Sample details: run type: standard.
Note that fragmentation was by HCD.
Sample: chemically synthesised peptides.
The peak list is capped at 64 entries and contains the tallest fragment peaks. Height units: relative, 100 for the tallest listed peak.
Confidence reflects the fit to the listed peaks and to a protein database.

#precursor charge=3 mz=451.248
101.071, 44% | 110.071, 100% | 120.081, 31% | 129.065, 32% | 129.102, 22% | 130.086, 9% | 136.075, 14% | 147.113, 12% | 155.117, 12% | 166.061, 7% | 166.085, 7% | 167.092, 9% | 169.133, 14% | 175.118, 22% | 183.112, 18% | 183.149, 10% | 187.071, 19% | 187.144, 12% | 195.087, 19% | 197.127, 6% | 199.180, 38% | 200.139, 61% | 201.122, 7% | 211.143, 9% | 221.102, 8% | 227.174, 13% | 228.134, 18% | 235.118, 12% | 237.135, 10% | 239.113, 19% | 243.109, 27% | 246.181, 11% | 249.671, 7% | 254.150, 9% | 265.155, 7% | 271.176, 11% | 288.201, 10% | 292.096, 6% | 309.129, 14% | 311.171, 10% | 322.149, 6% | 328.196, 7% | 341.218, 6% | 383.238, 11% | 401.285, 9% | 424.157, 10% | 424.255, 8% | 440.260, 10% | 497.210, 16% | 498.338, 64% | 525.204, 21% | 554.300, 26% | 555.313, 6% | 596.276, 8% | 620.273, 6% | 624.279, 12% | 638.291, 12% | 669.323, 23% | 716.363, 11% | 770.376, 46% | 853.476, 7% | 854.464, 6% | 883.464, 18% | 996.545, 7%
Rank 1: GANILLTDNGHVK (99%)
PTMs: none | Chemical formula: C58H98N18O19 | Matched intensity: 40% | Backbone bonds with an ion: 11 of 12
Assignments:
101.071, 44% (a2+) | 110.071, 100% (immonium H) | 120.081, 31% (?) | 129.065, 32% (b2+) | 129.102, 22% (y1-H2O+) | 130.086, 9% (y1-NH3+) | 136.075, 14% (?) | 147.113, 12% (y1+) | 155.117, 12% (?) | 166.061, 7% (?) | 166.085, 7% (?) | 167.092, 9% (?) | 169.133, 14% (?) | 175.118, 22% (?) | 183.112, 18% (?) | 183.149, 10% (?) | 187.071, 19% (?) | 187.144, 12% (?) | 195.087, 19% (?) | 197.127, 6% (?) | 199.180, 38% (?) | 200.139, 61% (?) | 201.122, 7% (?) | 211.143, 9% (?) | 221.102, 8% (?) | 227.174, 13% (?) | 228.134, 18% (?) | 235.118, 12% (?) | 237.135, 10% (?) | 239.113, 19% (?) | 243.109, 27% (b3+) | 246.181, 11% (y2+) | 249.671, 7% (?) | 254.150, 9% (?) | 265.155, 7% (?) | 271.176, 11% (?) | 288.201, 10% (?) | 292.096, 6% (?) | 309.129, 14% (internal-NGH) | 311.171, 10% (?) | 322.149, 6% (?) | 328.196, 7% (?) | 341.218, 6% (internal-NIL) | 383.238, 11% (y3+) | 401.285, 9% (?) | 424.157, 10% (internal-DNGH) | 424.255, 8% (?) | 440.260, 10% (y4+) | 497.210, 16% (?) | 498.338, 64% (?) | 525.204, 21% (?) | 554.300, 26% (y5+) | 555.313, 6% (y10++) | 596.276, 8% (?) | 620.273, 6% (?) | 624.279, 12% (?) | 638.291, 12% (?) | 669.323, 23% (y6+) | 716.363, 11% (?) | 770.376, 46% (y7+) | 853.476, 7% (?) | 854.464, 6% (?) | 883.464, 18% (y8+) | 996.545, 7% (y9+)